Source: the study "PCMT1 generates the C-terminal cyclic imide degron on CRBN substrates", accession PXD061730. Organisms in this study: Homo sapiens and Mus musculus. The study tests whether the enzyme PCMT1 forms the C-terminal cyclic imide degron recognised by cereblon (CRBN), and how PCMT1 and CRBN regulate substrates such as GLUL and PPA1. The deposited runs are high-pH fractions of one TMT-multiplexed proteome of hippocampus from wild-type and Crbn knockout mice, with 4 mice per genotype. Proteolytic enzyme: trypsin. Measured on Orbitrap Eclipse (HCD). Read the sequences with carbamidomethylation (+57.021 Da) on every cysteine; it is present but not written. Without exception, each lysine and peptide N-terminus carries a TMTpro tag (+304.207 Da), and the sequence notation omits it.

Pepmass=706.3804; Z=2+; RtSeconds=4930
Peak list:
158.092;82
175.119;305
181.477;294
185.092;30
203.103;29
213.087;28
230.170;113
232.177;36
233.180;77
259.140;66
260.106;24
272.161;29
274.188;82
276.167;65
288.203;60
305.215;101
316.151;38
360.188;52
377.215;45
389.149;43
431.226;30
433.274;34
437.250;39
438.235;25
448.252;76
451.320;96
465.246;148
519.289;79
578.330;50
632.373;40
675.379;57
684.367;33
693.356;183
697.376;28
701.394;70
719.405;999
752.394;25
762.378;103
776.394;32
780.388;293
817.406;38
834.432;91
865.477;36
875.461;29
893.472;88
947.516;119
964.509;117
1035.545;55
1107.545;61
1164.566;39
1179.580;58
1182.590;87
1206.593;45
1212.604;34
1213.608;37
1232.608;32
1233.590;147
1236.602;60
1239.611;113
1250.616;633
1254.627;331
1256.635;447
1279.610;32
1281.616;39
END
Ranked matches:
1. CLDSIAATTR: firm, 99%
Modified residues: only the fixed ones
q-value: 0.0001
Source protein: Methyltransferase-like 26 (Mettl26, Q9DCS2)
Location: 63-72
Taxon: Mus musculus
Assignments: 175.119 -> y1 +R; 276.167 -> y2 +T; 377.215 -> y3 +T; 448.252 -> y4 +A; 519.289 -> y5 +A; 632.373 -> y6 +I; 719.405 -> y7 +S; 834.432 -> y8 +D; 947.516 -> y9 +L; 465.246 -> b1 +C; 578.330 -> b2 +L; 693.356 -> b3 +D; 780.388 -> b4 +S; 893.472 -> b5 +I; 964.509 -> b6 +A; 1035.545 -> b7 +A; 158.092 -> y1-NH3; 259.140 -> y2-NH3; 360.188 -> y3-NH3; 431.226 -> y4-NH3; 701.394 -> y7-H2O; 817.406 -> y8-NH3; 762.378 -> b4-H2O; 875.461 -> b5-H2O; 437.250 -> a1; 752.394 -> a4; 865.477 -> a5; 697.376 -> prec-H2O²⁺; 185.092 -> internal TT-H2O; 203.103 -> internal TT; 272.161 -> internal SIA; 316.151 -> internal LDS; 305.215 -> whole tag